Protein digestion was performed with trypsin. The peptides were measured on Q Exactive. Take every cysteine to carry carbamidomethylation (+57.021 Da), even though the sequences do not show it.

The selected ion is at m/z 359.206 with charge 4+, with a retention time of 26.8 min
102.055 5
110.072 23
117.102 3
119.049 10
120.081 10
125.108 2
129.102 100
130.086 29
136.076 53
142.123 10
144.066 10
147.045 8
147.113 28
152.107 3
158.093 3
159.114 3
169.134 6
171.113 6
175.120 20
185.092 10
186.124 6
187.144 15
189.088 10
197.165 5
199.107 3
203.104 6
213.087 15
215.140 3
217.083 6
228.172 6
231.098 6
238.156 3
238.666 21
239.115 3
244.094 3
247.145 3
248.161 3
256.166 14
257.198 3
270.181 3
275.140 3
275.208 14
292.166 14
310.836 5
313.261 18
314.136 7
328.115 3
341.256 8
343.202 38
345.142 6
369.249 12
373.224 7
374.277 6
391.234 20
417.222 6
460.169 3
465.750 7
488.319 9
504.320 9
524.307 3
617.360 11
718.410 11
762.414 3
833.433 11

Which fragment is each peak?
129.102 [y1-H2O], 136.076 [immonium Y], 130.086 [y1-NH3], 147.113 [y1], 391.234 [b3], 292.166 [b2], 275.208 [y2], 833.433 [y7], 617.360 [y5], 718.410 [y6], 504.320 [b4], 488.319 [y4], 341.256 [int(KVL)], 465.750 [y8++], 373.224 [b3-H2O], 314.136 [int(PDT)], 374.277 [y3], 417.222 [y7++], 345.142 [int(TEN)], 310.836 [y8+++], 102.055 [immonium E], 275.140 [b2-NH3], 257.198 [y2-H2O], 460.169 [int(DTEN)]

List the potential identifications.
YKVLPDTENVKK
ID confidence: 99%
Also possible: none in contention